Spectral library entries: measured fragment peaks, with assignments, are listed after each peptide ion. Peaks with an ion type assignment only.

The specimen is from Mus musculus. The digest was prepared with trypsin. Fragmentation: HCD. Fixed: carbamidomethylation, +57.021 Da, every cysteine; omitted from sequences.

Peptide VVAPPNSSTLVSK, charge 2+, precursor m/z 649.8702
129.102 9 y1-H2O
147.112 9 y1
171.148 18 a2
199.144 22 b2
216.135 4 y2-H2O
234.145 11 y2
466.758 19 y9(2+)
515.282 100 y10(2+)
835.449 6 y8
932.504 48 y9
1029.565 37 y10
1100.604 11 y11
Estimated probability: 0.99

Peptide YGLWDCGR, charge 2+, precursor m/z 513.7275
136.076 71 Imm-Y
159.092 21 Imm-W
175.119 13 y1
221.091 23 b2
392.173 53 y3
507.201 60 y4
693.278 100 y5
806.362 33 y6
863.383 84 y7
Estimated probability: 0.99

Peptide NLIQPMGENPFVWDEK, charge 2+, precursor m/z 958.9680
120.081 11 Imm-F
129.103 7 y1-H2O
200.139 100 a2
228.134 89 b2
242.150 16 internal-IQ
258.144 11 y2-H2O
341.219 80 b3
391.184 10 y3
577.260 44 y4
676.327 18 y5
724.820 18 y12(2+)
920.454 62 y7
1034.502 13 y8
1220.557 20 y10
1448.658 81 y12
1559.704 12 y13-NH3
Estimated probability: 0.99

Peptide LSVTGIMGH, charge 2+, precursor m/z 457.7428
156.076 100 y1
173.129 52 a2
201.125 37 b2
213.098 95 y2
344.138 78 y3
514.246 79 y5
615.297 45 y6
Estimated probability: 0.99